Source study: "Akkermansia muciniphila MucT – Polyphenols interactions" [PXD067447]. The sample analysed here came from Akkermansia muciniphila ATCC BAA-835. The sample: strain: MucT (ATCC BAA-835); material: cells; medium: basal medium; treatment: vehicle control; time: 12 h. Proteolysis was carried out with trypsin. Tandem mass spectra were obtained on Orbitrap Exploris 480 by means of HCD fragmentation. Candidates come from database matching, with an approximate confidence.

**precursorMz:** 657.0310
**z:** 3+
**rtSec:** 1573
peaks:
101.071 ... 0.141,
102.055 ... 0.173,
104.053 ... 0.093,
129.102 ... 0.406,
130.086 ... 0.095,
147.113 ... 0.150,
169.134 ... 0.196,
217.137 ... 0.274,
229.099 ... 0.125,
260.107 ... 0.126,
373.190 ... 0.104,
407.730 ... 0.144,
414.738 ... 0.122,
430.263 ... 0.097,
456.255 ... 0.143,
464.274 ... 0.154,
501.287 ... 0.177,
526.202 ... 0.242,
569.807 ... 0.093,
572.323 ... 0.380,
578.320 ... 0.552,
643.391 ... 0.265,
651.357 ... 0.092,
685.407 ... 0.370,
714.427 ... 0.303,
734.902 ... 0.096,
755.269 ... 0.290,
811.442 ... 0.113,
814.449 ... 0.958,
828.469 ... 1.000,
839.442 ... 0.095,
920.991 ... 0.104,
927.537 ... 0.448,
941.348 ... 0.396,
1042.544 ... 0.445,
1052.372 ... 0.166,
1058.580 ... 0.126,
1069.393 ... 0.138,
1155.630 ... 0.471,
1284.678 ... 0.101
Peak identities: 828.469 y8+, 814.449 b8+, 578.320 y11++, 1155.630 y11+, 927.537 y9+, 1042.544 b10+, 129.102 y1-H2O+, 572.323 b6+, 685.407 b7+, 714.427 y7+, 643.391 y6+, 501.287 b5+, 102.055 E immonium, 464.274 y9++, 147.113 y1+, 407.730 b8++, 456.255 b9++, 260.107 int GMA, 1058.580 y10+, 229.099 int PM, 414.738 y8++, 811.442 y8-NH3+, 373.190 int GMAL, 920.991 y18++, 1284.678 y12+, 430.263 y4+, 734.902 y14++, 130.086 y1-NH3+, 104.053 M immonium, 569.807 y11-NH3++, 651.357 precursor-NH3+++
Likeliest peptide: KGMALAIEPMVNAGRPSVK
Confidence in the match: 0.99
Chemical formula: C85H149N25O24S2
Precursor mass error: +3.2 ppm
Matched intensity: 81%
Residues whose order the peaks leave open: G2-L5, G14-R15, P16-V18